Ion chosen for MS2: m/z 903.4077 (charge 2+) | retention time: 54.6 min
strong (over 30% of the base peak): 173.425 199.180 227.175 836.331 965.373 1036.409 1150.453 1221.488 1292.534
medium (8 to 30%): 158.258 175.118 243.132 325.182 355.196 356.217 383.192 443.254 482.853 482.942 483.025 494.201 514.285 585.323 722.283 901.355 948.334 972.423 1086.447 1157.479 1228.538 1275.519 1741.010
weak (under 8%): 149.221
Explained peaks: y10 = 1150.453, y11 = 1221.488, y12 = 1292.534, y9 = 1036.409, y8 = 965.373, a2 = 199.180, y7 = 836.331, b2 = 227.175, y10-CH4SO = 1086.447, y6 = 722.283, y4 = 494.201, b5 = 514.285, b3 = 356.217, b6 = 585.323, b4 = 443.254, LE internal = 243.132, y1 = 175.118
Call: LLESAAANAENNNGM(ox)DR [very high]
Modifications: oxidation on M15 | Precursor mass error: -0.1 ppm | Explained intensity: 62% | Bonds covered: 12 of 16 | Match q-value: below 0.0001 | From protein: Large ribosomal subunit protein uL22 (rplV, A0ABV1DCB6) | Position in protein: 68-84 | Order not shown by the fragments: G14-D16

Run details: Anaerobic cultures treated 4 h with 50 µM urolithin M6 or DMSO; cells pelleted, PBS-washed, sonicated in Tris/NaCl lysis buffer with protease inhibitors; soluble proteins analysed by untargeted LC-MS/MS on an Orbitrap Fusion. Protein digestion was performed with trypsin. Acquisition instrument: Orbitrap Fusion.